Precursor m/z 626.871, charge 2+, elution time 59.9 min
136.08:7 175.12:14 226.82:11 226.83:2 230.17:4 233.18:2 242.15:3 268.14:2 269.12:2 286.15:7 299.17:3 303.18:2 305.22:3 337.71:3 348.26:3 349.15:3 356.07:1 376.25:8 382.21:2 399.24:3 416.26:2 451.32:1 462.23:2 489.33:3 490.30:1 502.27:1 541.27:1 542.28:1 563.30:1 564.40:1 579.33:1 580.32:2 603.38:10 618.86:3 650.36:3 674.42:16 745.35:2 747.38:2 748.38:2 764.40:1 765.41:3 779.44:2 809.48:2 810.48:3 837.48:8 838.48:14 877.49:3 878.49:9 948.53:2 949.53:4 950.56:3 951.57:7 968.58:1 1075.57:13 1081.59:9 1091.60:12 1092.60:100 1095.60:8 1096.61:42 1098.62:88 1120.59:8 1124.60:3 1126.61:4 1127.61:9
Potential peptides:
1. (tmtpro)-ALNAYLQR (prob. 0.99)
Modified residues: a TMTpro tag on the N-terminus | Formula: C50[13C]7H94N14[15N]2O15 | Bonds covered: 7 of 7
What each peak is: y1 +R (175.12); y2 +Q (303.18); y3 +L (416.26); y4 +Y (579.33); y5 +A (650.36); y6 +N (764.40); y7 +L (877.49); b1 +(tmtpro)-A (376.25); b2 +L (489.33); b3 +N (603.38); b4 +A (674.42); b5 +Y (837.48); b6 +L (950.56); y2-NH3 (286.15); y3-NH3 (399.24); y6-NH3 (747.38); a1 (348.26); a5 (809.48); Y immonium (136.08); cleaved tag (305.22)

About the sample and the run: Enzyme used for proteolysis: trypsin. Instrument = Orbitrap Fusion Lumos.